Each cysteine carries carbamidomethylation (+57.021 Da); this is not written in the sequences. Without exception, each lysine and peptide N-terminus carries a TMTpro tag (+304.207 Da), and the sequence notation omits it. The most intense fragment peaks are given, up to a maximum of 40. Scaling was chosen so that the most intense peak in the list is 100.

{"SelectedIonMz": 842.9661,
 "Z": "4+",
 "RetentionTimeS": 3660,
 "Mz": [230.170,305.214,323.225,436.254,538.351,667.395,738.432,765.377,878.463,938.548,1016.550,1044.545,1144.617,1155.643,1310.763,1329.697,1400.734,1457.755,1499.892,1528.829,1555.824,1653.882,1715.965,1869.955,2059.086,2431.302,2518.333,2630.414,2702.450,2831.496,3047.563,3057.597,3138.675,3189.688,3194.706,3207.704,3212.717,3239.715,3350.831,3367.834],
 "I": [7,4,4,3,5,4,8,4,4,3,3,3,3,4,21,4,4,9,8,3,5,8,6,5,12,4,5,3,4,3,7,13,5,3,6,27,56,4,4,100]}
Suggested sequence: MAEELKPMDTDKESIAESK
Assignment confidence: near certain
Not ruled out: none found
Molecular formula: C121[13C]28H250N26[15N]8O47S2
Mass error: -0.2 ppm
Share of listed intensity explained: 28%
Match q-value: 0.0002
Measured neutral mass: 3367.835 Da
Stretches of unproven order: A2-E4, P7-D9, T10-D11, K12-E13, S18-K19
Assigned peaks: 1310.763 = b(6), 2059.086 = y(13), 1499.892 = y(8), 738.432 = y(4), 1653.882 = b(9), 1715.965 = y(10), 538.351 = y(2), 1869.955 = b(11), 2518.333 = b(14), 667.395 = y(3), 305.214 = intact tag, 765.377 = b(4), 2431.302 = b(13), 878.463 = b(5), 2702.450 = b(16), 436.254 = b(1), 938.548 = y(6), 2831.496 = b(17)

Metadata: The specimen is from Rattus norvegicus. Experimental condition: material: hippocampus; time: young adult (8 weeks old at start); tmt mix: ethanol gavage and water gavage rats; fraction: 24. Proteins were subjected to digestion with trypsin. The mass spectrometer was Q Exactive HF.